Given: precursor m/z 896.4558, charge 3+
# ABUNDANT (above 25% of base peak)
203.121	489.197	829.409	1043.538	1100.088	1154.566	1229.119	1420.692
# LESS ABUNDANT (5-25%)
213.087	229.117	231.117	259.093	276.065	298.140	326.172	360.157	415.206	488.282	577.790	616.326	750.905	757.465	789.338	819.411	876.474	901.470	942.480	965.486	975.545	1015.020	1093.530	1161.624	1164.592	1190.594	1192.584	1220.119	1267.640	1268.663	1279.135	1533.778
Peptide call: unidentified
Measured neutral mass: 2686.346 Da

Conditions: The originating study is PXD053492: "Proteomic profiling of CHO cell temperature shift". Organism of origin: Cricetulus griseus. The sample: strain: CHO-K1 (monoclonal antibody producing); material: cells; medium: SFM-II; treatment: temperature shift to 31 °C. The sample was digested using trypsin. The instrument was Orbitrap Eclipse, and the fragmentation method was HCD.